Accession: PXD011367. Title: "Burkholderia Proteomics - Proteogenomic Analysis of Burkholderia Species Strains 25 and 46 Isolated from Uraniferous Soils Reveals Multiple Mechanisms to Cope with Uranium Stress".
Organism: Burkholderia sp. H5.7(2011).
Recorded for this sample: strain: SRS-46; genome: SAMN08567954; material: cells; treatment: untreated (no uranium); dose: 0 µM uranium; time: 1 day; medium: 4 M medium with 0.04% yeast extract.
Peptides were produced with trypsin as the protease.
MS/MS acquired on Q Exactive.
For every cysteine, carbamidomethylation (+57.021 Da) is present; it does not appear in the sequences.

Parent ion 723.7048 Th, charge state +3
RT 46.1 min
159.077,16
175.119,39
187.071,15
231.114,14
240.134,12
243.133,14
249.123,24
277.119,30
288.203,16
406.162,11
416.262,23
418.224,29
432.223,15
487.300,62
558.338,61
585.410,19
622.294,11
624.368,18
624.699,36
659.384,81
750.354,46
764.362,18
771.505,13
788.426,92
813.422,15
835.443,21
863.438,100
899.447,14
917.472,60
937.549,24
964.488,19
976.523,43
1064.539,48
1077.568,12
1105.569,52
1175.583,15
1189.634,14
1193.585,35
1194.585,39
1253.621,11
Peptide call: VGVGHGDQLIEFEETAAQLR
Posterior probability: 0.99
Also possible: n/a
Modified residues: none | Elemental formula: C94H149N27O32 | Calculated mass: 2168.0862 Da | Precursor mass error: +2.9 ppm | Matched intensity: 76% | Bonds covered: 13 of 19 | Precursor neutral mass: 2168.093 Da | Order not shown by the fragments: V1-D7
Fragment annotation: 175.119 y1 | 243.133 internal-IE | 249.123 internal-EF-CO | 277.119 internal-EF | 288.203 y2 | 406.162 internal-EFE | 416.262 y3 | 432.223 b9++ | 487.300 y4 | 558.338 y5 | 622.294 b7 | 659.384 y6 | 750.354 b8 | 788.426 y7 | 835.443 a9 | 863.438 b9 | 917.472 y8 | 976.523 b10 | 1064.539 y9 | 1077.568 a11 | 1105.569 b11 | 1193.585 y10 | 1194.585 y10 13C